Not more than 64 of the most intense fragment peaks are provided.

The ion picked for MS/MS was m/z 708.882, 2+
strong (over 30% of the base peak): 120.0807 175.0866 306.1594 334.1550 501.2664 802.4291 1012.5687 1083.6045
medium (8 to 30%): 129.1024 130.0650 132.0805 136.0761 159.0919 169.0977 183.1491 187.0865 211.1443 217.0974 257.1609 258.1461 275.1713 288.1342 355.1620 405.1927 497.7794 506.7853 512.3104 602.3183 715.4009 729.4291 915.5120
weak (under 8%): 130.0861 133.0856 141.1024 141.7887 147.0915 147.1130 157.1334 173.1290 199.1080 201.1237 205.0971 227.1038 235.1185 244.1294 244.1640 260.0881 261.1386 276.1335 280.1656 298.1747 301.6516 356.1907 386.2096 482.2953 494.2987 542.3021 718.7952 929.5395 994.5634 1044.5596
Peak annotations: y1 +K = 147.1130; y2 +Q = 275.1713; y4 +PE = 501.2664; y5 +T = 602.3183; y6 +L = 715.4009; y7 +S = 802.4291; y8 +L = 915.5120; y9 +P = 1012.5687; y9++ = 506.7853; y10 +A = 1083.6045; y10++ = 542.3021; b2 +FW = 334.1550; b3 +A = 405.1927; y1-H2O = 129.1024; y1-NH3 = 130.0861; y2-H2O = 257.1609; y2-NH3 = 258.1461; y9-H2O = 994.5634; y9-H2O++ = 497.7794; a2 = 306.1594; int(AP-CO) = 141.1024; int(AP) = 169.0977; int(LS-CO) = 173.1290; int(PL-CO) = 183.1491; int(TP) = 199.1080; int(LS) = 201.1237; int(PL) = 211.1443; int(PE) = 227.1038; int(PLS-H2O) = 280.1656; int(PLS) = 298.1747; int(PEQ) = 355.1620; int(PLSLT) = 512.3104; F immonium = 120.0807; W immonium = 159.0919
Proposed peptide: FWAPLSLTPEQK (confidence 99%)
Formula: C68H101N15O18; Theoretical neutral mass: 1415.7449 Da; Intensity explained: 73%; Backbone bonds with an ion: 9 of 11; Neutral mass: 1415.749 Da; Residues whose order the peaks leave open: F1-W2, P9-E10

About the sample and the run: Enzymatic digestion was performed using trypsin. Instrument = Q Exactive HF; fragmentation = HCD.